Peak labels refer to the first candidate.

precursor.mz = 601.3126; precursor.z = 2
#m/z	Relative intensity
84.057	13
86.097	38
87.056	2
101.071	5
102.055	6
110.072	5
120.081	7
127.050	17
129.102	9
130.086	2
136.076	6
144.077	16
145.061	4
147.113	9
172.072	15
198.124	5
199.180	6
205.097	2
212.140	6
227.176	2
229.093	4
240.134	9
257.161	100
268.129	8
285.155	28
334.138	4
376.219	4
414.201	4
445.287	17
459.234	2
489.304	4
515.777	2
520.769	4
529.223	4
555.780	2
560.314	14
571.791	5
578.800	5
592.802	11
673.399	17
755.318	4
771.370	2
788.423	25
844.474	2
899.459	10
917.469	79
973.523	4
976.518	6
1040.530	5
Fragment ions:
147.11: y1+ +K
445.29: y4+ +AAR
560.31: y5+ +D
673.40: y6+ +L
788.42: y7+ +D
917.47: y8+ +E
459.23: y8++
515.78: y9++ +I
172.07: b1+ +[Carbamidomethyl]-N
285.16: b2+ +I
414.20: b3+ +E
529.22: b4+ +D
129.10: y1-H2O+
130.09: y1-NH3+
899.46: y8-H2O+
268.13: b2-NH3+
144.08: a1+
257.16: a2+
592.80: precursor-NH3++
86.10: imm(L/I)
87.06: imm(N)
102.06: imm(E)
First choice: [Carbamidomethyl]-NIEDLDAARK (0.80); alternatively something unlisted (0.20)
Observed mass: 1200.611 Da

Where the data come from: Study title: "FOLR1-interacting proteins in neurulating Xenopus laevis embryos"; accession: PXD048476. Taxonomy: Xenopus laevis. The protease used was trypsin. Tandem mass spectra were obtained on Q Exactive.